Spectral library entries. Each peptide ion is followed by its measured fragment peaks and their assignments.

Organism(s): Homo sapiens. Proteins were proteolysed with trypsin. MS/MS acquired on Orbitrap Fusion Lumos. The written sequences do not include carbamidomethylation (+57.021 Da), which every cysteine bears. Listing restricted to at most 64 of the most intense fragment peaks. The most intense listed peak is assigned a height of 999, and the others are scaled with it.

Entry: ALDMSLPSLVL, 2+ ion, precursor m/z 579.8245
117.30	204	?
117.37	290	?
130.05	217	?
132.10	491	y1
136.28	255	?
152.05	250	?
157.13	999	a2
168.77	259	?
179.15	322	?
185.13	423	b2
231.17	779	y2
280.17	554	?
300.16	717	b3
397.24	497	internal PSLV
482.26	505	?
528.34	701	y5
558.16	364	?
613.30	466	b6-H2O
631.31	817	b6
931.51	397	?
Estimated confidence: 0.99

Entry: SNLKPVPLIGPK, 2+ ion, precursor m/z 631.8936
120.08	22	?
127.09	20	?
129.10	378	y1-H2O
133.04	24	?
136.08	49	?
147.11	24	y1
159.09	32	?
169.13	17	internal PV-CO
173.13	90	?
174.09	16	a2
175.09	22	?
175.12	34	?
183.15	15	internal PL-CO
185.06	26	b2-NH3
187.14	310	?
197.13	15	internal PV
200.14	14	?
201.12	63	?
202.08	456	b2
211.14	29	internal PL
215.14	125	?
226.15	15	y2-H2O
242.19	115	internal LK
244.17	54	y2
270.14	29	?
284.17	20	?
286.18	68	?
287.17	20	a3
289.10	16	?
299.14	16	?
301.19	119	y3
315.17	95	b3
324.23	33	internal PLI
325.23	14	internal KPV
328.22	33	?
407.26	35	internal PVPL
408.22	17	?
414.27	63	y4
426.24	31	b4-NH3
444.29	21	?
466.30	17	y9-NH3(2+)
474.82	55	y9(2+)
492.35	14	?
520.35	32	internal PVPLI
573.34	17	?
577.37	43	internal PVPLIG
624.41	247	y6
639.38	17	b6
723.48	18	y7
731.41	106	?
785.46	15	?
786.45	17	?
820.53	999	y8
846.43	116	?
850.37	23	?
861.43	25	?
948.62	107	y9
949.43	21	?
962.48	27	?
977.47	89	?
1048.51	270	?
1061.54	26	?
1061.74	14	?
1062.55	29	?
Estimated confidence: 0.99

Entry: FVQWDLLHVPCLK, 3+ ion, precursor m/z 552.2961
136.08	155	?
147.11	199	y1
147.53	50	?
159.09	50	imm. W
178.22	220	?
182.97	62	?
185.62	50	?
190.46	53	?
203.52	52	?
204.55	60	?
219.15	999	a2
228.13	68	internal VQ
229.12	54	?
235.11	127	?
247.14	129	b2
256.15	96	?
260.20	81	y2
261.20	70	?
317.09	72	?
327.02	56	?
364.10	61	?
406.17	64	?
413.15	116	?
420.23	75	y3
438.77	70	?
444.16	62	?
498.24	89	?
517.28	938	y4
526.23	106	?
543.27	106	b4-H2O
547.80	129	y9(2+)
616.35	367	y5
640.84	196	y10(2+)
695.87	213	y11-H2O(2+)
696.36	480	y11-NH3(2+)
704.87	95	y11(2+)
705.39	86	?
728.36	72	?
736.41	90	?
753.41	328	y6
754.40	144	y12(2+)
776.37	99	?
826.46	106	?
841.44	126	?
866.50	135	y7
875.45	123	?
892.46	97	?
1094.61	111	y9
1095.63	89	?
Estimated confidence: 0.99